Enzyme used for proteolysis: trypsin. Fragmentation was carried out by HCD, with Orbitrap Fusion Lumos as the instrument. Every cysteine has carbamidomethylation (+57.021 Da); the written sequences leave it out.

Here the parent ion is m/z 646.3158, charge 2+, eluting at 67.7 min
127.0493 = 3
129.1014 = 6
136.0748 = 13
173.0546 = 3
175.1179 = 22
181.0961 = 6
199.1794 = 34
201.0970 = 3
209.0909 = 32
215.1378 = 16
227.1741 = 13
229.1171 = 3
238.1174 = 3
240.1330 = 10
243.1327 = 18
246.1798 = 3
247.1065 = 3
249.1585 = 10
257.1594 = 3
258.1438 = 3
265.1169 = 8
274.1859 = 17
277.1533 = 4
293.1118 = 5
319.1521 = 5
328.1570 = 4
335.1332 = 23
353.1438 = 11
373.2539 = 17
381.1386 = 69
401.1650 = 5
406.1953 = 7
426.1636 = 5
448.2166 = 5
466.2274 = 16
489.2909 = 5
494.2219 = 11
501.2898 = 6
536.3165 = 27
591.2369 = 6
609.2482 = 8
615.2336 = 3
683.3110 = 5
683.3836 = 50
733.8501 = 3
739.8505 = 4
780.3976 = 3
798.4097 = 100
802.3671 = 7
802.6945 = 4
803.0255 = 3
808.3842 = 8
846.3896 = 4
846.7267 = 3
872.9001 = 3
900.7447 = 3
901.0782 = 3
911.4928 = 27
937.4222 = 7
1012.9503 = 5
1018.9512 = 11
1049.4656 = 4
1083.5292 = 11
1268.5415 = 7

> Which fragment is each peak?
175.1179 → y1 +R
274.1859 → y2 +V
373.2539 → y3 +V
536.3165 → y4 +Y
683.3836 → y5 +F
798.4097 → y6 +D
911.4928 → y7 +I
209.0909 → b2 +[Gln->pyro-Glu]-QP
381.1386 → b4 +GD
494.2219 → b5 +I
609.2482 → b6 +D
257.1594 → y2-NH3
780.3976 → y6-H2O
591.2369 → b6-H2O
181.0961 → a2
238.1174 → a3
353.1438 → a4
466.2274 → a5
173.0546 → int(GD)
229.1171 → int(DI)
401.1650 → int(GDID)
426.1636 → int(DFY)
136.0748 → immonium Y

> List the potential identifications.
[Gln->pyro-Glu]-QPGDIDFYVVR (prob. 0.99)

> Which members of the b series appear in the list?
b2, b4, b5 and b6.

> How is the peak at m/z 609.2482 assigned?
At m/z 609.2482: b6, corresponding to the first 6 residues (QPGDID), charge 1+.